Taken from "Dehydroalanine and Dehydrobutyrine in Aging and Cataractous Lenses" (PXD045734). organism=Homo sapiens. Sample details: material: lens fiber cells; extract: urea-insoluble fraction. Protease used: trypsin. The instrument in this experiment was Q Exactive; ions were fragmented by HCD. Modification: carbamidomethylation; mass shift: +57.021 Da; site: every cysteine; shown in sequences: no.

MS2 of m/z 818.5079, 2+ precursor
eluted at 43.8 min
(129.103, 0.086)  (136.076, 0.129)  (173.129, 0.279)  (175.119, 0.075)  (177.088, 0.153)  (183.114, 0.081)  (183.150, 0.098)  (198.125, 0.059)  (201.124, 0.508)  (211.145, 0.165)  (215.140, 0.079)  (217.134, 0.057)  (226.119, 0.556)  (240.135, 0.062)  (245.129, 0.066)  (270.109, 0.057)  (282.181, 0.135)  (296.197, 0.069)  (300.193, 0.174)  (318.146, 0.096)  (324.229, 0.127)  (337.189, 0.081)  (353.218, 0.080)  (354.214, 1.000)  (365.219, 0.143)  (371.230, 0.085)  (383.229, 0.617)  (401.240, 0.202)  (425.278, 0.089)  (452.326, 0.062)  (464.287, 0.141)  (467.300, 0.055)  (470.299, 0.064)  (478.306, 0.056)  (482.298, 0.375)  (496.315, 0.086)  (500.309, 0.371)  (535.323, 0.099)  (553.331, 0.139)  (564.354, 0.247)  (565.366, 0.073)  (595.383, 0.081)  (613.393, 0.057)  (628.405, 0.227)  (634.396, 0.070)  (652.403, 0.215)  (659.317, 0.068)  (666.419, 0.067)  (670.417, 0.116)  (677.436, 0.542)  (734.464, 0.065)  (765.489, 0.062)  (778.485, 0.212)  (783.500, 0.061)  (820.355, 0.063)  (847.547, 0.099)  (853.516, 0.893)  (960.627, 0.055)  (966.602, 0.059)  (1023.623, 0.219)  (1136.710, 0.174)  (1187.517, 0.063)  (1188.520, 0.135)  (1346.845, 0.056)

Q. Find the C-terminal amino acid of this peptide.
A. Glycine [G].

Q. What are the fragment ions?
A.
173.13 → a2
177.09 → y2
183.11 → b2-18
183.15 → internal-IP-28
198.13 → internal-PQ-28
201.12 → b2
211.15 → internal-IP
215.14 → internal-IT
226.12 → internal-PQ
282.18 → b3-18
300.19 → b3
324.23 → internal-PII
354.21 → internal-PQK
371.23 → internal-TVLG
383.23 → b4-18
401.24 → b4
425.28 → internal-PIIT
452.33 → internal-KPII
467.30 → internal-IPQK
482.30 → b5-18
500.31 → b5
564.35 → internal-PQKPI
595.38 → b6-18
613.39 → b6
628.41 → y6
652.40 → b7-18
670.42 → b7
677.44 → internal-PQKPII
765.49 → b8-18
783.50 → b8
853.52 → y8
966.60 → y9
1023.62 → y10
1136.71 → b11
1346.85 → b13

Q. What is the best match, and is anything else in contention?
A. SLVTVLGIPQKPIITG
Chance of being right: 0.99

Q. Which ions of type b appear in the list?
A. b2, b3, b4, b5, b6, b7, b8, b11 and b13.

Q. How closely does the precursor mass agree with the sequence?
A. By calculation the m/z is 818.5058, which means an error of +2.5 ppm.

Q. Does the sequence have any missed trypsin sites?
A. No site was missed.

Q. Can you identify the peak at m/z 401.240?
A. The annotation at m/z 401.240 is b4, which stands for the first 4 residues (SLVT), charge 1+.